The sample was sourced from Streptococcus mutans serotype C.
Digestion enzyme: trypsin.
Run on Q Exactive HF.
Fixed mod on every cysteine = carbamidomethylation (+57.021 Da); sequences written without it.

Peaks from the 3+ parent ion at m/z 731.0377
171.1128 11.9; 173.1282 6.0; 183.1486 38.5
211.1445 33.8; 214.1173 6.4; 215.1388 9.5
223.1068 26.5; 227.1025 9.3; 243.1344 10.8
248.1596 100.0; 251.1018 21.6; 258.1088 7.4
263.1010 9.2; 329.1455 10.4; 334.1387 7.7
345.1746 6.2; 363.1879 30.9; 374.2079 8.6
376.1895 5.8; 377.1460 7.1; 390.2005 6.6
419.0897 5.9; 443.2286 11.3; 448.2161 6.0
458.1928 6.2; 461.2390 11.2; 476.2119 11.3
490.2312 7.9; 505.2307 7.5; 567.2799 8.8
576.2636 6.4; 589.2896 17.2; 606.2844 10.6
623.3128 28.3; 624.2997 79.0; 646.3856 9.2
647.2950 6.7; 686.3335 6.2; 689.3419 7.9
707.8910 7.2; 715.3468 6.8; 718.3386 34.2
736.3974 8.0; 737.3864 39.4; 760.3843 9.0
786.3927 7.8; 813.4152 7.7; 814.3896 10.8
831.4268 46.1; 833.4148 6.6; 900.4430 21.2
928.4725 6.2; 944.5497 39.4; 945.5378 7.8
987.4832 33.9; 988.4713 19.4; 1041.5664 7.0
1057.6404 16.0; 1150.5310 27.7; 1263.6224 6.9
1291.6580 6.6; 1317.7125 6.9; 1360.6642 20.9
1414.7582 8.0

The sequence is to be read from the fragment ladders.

The precursor ion at m/z 731.0377 carries charge 3+, so its neutral mass is 2190.091 Da.

Start at 19.018 (water plus a proton) and follow the y series from the C-terminus:
y2 248.1596: +229.1418 = a gap, perhaps K + T
y3 363.1879: +115.0283 = a mass that would fit D
y5 567.2799: +204.0920 = a gap, perhaps F + G
y6 624.2997: +57.0198 = G
y7 737.3864: +113.0867 = L/I
y8 900.4430: +163.0566 = Y
y9 987.4832: +87.0402 = S
y10 1150.5310: +163.0478 = Y
y11 1263.6224: +113.0914 = L/I
y12 1360.6642: +97.0418 = P
Beyond the last y ion, up to the whole peptide (MH+): 830.43 = a stretch of undetermined residues

b ions in order from the N-terminus, measured from a proton (1.007):
b? 214.1173: +213.1100 = a gap, perhaps G + R, or N + V
b? 329.1455: +115.0282 = D
b? 476.2119: +147.0664 = F
b? 589.2896: +113.0777 = L/I
b? 718.3386: +129.0490 = E
b? 831.4268: +113.0882 = L/I
b? 928.4725: +97.0457 = P
b? 1041.5664: +113.0939 = L/I
b? 1291.6580: +250.0916 = a gap, perhaps S + Y

Sequence with mass gaps: [gap 213.1100]DFLELPLYSYLG[gap 204.0920][gap 115.0283][gap 229.1418]. Any L could be I.

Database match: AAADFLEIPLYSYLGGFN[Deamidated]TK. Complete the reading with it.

Gap 213.1100 -> AAA (213.111)
Gap 204.0920 -> GF (204.090)
Gap 115.0283 -> N[Deamidated] (115.027)
Gap 229.1418 -> TK (229.143)
Calculated mass 2190.088 Da; observed 2190.091 Da.

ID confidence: 0.99
Peak labels: 171.1128 internal LG | 183.1486 internal IP-CO | 211.1445 internal IP | 214.1173 b3 | 215.1388 internal LE-CO | 223.1068 internal YS-CO | 243.1344 internal LE | 248.1596 y2 | 251.1018 internal YS | 258.1088 internal AAD | 263.1010 internal DF | 329.1455 b4 | 334.1387 internal ADF | 345.1746 y3-H2O | 363.1879 y3 | 374.2079 internal PLY | 377.1460 internal GGFN[Deamidated] | 390.2005 internal FLE | 448.2161 a5 | 461.2390 internal PLYS | 476.2119 b5 | 505.2307 internal DFLE | 567.2799 y5 | 589.2896 b6 | 606.2844 y6-H2O | 623.3128 y11-H2O 2+ | 624.2997 y6 | 718.3386 b7 | 737.3864 y7 | 813.4152 b8-H2O | 831.4268 b8 | 900.4430 y8 | 928.4725 b9 | 987.4832 y9 | 1041.5664 b10 | 1150.5310 y10 | 1263.6224 y11 | 1291.6580 b12 | 1360.6642 y12